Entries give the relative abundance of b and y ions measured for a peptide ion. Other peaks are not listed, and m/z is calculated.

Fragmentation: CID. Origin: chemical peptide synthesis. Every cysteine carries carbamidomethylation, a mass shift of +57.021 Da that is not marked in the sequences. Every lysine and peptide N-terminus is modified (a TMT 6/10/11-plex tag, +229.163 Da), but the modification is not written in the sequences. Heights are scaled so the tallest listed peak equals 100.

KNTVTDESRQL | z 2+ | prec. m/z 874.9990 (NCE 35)
(416.262 | 1) = y3
(501.821 | 4) = b5^2+
(503.294 | 33) = y4
(559.335 | 23) = b6^2+
(587.428 | 12) = b1
(623.856 | 6) = b7^2+
(632.336 | 65) = y5
(667.372 | 5) = b8^2+
(701.471 | 8) = b2
(745.422 | 43) = b9^2+
(747.363 | 5) = y6
(802.519 | 7) = b3
(809.452 | 26) = b10^2+
(848.411 | 11) = y7
(901.587 | 9) = b4
(947.479 | 3) = y8
(1002.635 | 5) = b5
(1048.527 | 5) = y9
(1117.662 | 100) = b6
(1162.570 | 12) = y10
(1246.704 | 24) = b7
(1333.736 | 2) = b8

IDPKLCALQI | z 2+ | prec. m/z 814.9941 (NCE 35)
(343.254 | 7) = b1
(458.281 | 93) = b2
(513.342 | 5) = b5^2+
(593.357 | 13) = b6^2+
(628.875 | 28) = b7^2+
(685.418 | 57) = b8^2+
(749.447 | 100) = b9^2+
(912.592 | 6) = b4
(1025.676 | 4) = b5
(1171.707 | 85) = y8
(1256.744 | 1) = b7
(1286.734 | 8) = y9
(1369.828 | 5) = b8

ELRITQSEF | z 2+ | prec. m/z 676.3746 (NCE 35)
(359.213 | 13) = b1
(371.245 | 2) = b4^2+
(382.161 | 2) = y3
(421.768 | 4) = b5^2+
(472.297 | 11) = b2
(485.798 | 13) = b6^2+
(510.219 | 2) = y4
(529.314 | 23) = b7^2+
(593.835 | 100) = b8^2+
(611.267 | 13) = y5
(628.398 | 7) = b3
(724.351 | 18) = y6
(741.482 | 3) = b4
(842.530 | 5) = b5
(880.452 | 5) = y7
(970.588 | 7) = b6
(993.536 | 22) = y8
(1057.620 | 4) = b7
(1186.663 | 4) = b8